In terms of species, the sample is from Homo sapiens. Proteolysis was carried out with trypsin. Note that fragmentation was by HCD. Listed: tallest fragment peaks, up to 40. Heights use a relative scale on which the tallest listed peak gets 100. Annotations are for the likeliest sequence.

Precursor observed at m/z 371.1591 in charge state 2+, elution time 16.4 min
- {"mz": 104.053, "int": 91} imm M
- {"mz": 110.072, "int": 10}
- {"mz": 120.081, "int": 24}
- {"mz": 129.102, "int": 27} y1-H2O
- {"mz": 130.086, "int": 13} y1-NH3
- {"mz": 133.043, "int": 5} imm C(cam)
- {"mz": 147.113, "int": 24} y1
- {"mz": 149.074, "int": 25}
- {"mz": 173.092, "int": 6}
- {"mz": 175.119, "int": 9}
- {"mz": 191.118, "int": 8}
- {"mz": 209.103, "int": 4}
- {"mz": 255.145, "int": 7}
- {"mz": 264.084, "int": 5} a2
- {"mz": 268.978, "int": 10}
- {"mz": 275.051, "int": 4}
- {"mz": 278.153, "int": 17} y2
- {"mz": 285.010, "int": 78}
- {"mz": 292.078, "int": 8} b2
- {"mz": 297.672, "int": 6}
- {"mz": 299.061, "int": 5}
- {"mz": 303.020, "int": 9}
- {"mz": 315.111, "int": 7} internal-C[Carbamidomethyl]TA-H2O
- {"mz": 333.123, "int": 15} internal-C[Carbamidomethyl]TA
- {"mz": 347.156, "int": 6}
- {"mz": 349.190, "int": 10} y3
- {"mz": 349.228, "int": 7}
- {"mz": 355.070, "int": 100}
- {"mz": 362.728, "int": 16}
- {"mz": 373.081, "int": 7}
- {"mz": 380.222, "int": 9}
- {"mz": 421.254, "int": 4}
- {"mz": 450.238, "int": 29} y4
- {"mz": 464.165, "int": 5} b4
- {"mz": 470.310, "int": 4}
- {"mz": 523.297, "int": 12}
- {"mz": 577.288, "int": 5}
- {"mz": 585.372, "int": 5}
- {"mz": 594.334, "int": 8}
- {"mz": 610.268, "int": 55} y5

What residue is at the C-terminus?
Residue: lysine (K).

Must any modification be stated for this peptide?
Yes. To report: carbamidomethylation on C2.

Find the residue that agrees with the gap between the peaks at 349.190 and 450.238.
The separation is 101.048, consistent with threonine (T) at residue mass 101.048.

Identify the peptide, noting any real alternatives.
  MC[Carbamidomethyl]TAMK, 99%

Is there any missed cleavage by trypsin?
Missed cleavages: none.

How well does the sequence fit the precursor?
The m/z calculates to 371.1582, so the error is +2.3 ppm.

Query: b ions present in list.
b2 and b4.